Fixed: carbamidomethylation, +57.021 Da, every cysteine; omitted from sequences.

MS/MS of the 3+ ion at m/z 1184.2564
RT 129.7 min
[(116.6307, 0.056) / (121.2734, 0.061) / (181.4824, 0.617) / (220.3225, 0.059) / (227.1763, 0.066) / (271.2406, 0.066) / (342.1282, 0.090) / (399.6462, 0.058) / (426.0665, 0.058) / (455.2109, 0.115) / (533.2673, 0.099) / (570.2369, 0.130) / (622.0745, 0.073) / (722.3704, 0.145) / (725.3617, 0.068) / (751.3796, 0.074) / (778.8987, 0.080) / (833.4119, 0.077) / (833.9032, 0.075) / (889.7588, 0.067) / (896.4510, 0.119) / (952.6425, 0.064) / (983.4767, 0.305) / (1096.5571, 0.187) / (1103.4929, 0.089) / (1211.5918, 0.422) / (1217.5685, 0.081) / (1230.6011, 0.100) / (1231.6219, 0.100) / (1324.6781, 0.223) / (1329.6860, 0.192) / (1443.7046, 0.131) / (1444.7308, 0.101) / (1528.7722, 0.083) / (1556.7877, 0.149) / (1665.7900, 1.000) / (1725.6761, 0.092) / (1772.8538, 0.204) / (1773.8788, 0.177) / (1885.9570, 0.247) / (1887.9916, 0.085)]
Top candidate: ILNDVQDRFEVNISELPDEIDISSYIEQTR
Match probability: 0.90
Modified residues: none; Explained intensity: 65%; Bond coverage: 13 of 29; Source protein: Spliceosome RNA helicase DDX39B (DDX39B, Q13838); Residues: 399-428; Protein's organism: Homo sapiens
Marked peaks:
ion	m/z
b(2)+	227.18
internal PDE	342.13
internal ELPD	455.21
y(4)+	533.27
internal PDEID	570.24
b(12)++	722.37
b(13)++	778.90
y(14)++	833.41
y(7)+	896.45
y(8)+	983.48
y(9)+	1096.56
y(10)+	1211.59
b(10)+	1230.60
y(11)+	1324.68
b(11)+	1329.69
b(12)+	1443.70
b(13)+	1556.79
y(14)+	1665.79
b(15)+	1772.85
b(16)+	1885.96

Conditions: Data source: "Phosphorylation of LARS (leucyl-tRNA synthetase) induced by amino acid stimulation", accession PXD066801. The biological source of the sample is Homo sapiens. The study asks which post-translational modifications leucyl-tRNA synthetase (LARS) acquires when cells are stimulated with amino acids, linked to its lysosomal, mTORC1-activating role. FLAG-tagged LARS expressed in HEK293T cells was affinity-purified after 24 h amino acid starvation or after 1 h amino acid restimulation, and the LARS gel band was analysed for phosphorylation. Sample conditions: strain: HEK293T; material: cells; genotype: overexpression of FLAG-tagged LARS; extract: anti-FLAG affinity purification, in-gel digest of LARS band. Digestion of the proteins employed trypsin. MS instrument: Orbitrap Eclipse.